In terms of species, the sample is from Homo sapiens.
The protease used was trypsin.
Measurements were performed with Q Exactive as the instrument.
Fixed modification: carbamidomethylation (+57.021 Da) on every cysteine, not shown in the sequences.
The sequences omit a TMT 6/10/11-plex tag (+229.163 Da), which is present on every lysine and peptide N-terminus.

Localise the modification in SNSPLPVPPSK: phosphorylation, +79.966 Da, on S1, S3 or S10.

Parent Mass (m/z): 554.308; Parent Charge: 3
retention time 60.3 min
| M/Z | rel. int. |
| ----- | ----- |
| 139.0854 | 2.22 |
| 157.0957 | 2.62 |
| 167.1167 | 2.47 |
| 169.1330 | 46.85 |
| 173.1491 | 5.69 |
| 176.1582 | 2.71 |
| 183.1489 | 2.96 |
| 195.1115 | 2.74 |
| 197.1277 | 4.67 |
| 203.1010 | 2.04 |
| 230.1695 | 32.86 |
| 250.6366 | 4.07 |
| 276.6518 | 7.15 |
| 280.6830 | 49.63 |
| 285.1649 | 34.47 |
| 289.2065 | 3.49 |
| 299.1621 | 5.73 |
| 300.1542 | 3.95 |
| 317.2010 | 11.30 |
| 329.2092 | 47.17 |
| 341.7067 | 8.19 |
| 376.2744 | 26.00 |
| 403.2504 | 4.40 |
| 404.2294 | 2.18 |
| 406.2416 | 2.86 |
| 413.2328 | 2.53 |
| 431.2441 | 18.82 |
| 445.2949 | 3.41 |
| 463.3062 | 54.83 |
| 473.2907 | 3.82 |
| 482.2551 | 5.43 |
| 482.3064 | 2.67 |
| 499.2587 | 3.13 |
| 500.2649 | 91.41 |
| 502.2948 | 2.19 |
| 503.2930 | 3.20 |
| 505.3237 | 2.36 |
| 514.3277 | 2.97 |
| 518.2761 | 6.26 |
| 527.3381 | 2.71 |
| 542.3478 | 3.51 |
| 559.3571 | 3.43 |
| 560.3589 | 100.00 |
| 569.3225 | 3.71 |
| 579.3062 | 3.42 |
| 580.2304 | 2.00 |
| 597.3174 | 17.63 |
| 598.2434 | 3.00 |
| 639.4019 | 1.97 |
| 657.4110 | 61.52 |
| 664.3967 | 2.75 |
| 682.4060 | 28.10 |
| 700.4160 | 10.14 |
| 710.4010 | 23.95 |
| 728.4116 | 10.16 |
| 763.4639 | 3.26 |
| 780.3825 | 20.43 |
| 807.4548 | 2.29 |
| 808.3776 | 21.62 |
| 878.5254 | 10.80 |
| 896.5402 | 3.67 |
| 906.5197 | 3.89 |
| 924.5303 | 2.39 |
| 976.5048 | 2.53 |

Putting the modification on S3 matches b1+ at 317.2010 and b2+ at 431.2441; putting it on S1 does not. The assignment to S3 agrees with y2+ at 463.3062, y3+ at 560.3589 and y4+ at 657.4110, while the assignment to S10 does not. So it is S3: SNS(+79.97)PLPVPPSK.

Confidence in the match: 0.99
Matched peaks: [(167.1167, "int PP-CO"), (169.1330, "int PV-CO"), (195.1115, "int PP"), (197.1277, "int PV"), (230.1695, "cleaved tag"), (280.6830, "y3++"), (289.2065, "a1+"), (317.2010, "b1+"), (329.2092, "y4++"), (376.2744, "y1+"), (403.2504, "a2+"), (413.2328, "b2-H2O+"), (431.2441, "b2+"), (445.2949, "y2-H2O+"), (463.3062, "y2+"), (500.2649, "b3-H3PO4+"), (542.3478, "y3-H2O+"), (560.3589, "y3+"), (580.2304, "b3-H2O+"), (597.3174, "b4-H3PO4+"), (598.2434, "b3+"), (639.4019, "y4-H2O+"), (657.4110, "y4+"), (710.4010, "b5-H3PO4+"), (780.3825, "a5+"), (807.4548, "b6-H3PO4+"), (808.3776, "b5+"), (906.5197, "b7-H3PO4+")]